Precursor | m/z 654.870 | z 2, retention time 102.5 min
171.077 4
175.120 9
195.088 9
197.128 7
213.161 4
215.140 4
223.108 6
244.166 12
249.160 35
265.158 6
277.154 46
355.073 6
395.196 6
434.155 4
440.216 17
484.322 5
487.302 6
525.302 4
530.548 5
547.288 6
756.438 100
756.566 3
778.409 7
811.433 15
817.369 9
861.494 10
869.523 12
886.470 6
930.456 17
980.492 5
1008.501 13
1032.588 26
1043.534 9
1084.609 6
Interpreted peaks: y1 +R 175.120 | y4 +QIA 487.302 | y7 +PAT 756.438 | y8 +I 869.523 | y9 +Y 1032.588 | b2 +IY 277.154 | b3 +Y 440.216 | a2 249.160
Likeliest peptide: IYYIPATQIAR
Match probability: 0.99
Modifications: none
Share of listed intensity explained: 57%
Bond coverage: 5 of 10
Protein's organism: Aquifex aeolicus
Precursor neutral mass: 1307.725 Da

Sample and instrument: organism=Aquifex aeolicus. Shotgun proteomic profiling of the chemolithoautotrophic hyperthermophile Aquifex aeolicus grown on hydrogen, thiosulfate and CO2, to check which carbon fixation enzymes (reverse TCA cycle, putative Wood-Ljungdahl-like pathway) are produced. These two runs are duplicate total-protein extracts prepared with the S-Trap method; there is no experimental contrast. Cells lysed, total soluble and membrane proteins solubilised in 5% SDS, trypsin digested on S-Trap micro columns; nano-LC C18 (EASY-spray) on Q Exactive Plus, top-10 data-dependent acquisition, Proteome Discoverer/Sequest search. Sample conditions: strain: VF5; material: cells; medium: SME mineral medium with H2/CO2 and thiosulfate; time: late exponential phase; extract: soluble fraction. The sample was digested using trypsin. Fragmentation method: HCD.